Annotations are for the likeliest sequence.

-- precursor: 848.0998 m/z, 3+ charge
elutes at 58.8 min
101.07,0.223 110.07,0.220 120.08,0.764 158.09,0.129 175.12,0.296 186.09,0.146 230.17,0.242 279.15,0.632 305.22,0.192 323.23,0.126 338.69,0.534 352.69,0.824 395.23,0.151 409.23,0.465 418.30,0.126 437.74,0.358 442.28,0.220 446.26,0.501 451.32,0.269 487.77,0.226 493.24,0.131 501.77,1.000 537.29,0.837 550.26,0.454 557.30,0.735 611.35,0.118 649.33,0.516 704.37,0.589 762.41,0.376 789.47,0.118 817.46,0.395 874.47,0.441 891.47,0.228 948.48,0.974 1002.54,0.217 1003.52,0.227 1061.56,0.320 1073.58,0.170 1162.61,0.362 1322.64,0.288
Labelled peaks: b6(2+) at 501.77, y10 at 948.48, b7(2+) at 537.29, b3(2+) at 352.69, F immonium at 120.08, b2 at 557.30, b2(2+) at 279.15, b3 at 704.37, y7 at 649.33, b4(2+) at 409.23, y6 at 550.26, b5 at 874.47, b4 at 817.46, y8 at 762.41, y12 at 1162.61, b5(2+) at 437.74, y11 at 1061.56, y1 at 175.12, y13 at 1322.64, Q immonium at 101.07, H immonium at 110.07, b1 at 442.28, b6 at 1002.54, cleaved tag at 305.22, b7 at 1073.58, int(GQ) at 186.09, y5 at 493.24, y1-NH3 at 158.09
Likeliest peptide: [+304.2071]-HDFLGQAFC[+57.0215]TLGEIVGSSGSR
Confidence: confident
Chemical formula: C104[13C]7H173N29[15N]2O35S | Calculated monoisotopic mass: 2541.2607 Da | Precursor mass error: +6.6 ppm | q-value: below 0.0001 | Source protein: Copine-5 (Cpne5, Q8JZW4) | Residues: 109-129 | Observed mass: 2541.278 Da

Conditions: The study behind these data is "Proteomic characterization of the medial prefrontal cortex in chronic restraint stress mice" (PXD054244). The biological material was derived from Mus musculus. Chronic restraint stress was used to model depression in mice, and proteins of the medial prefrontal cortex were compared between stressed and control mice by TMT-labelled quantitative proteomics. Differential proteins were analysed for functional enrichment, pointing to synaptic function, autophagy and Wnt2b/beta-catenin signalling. Sample conditions: material: medial prefrontal cortex. Protease: trypsin. Instrument: Orbitrap Fusion Lumos.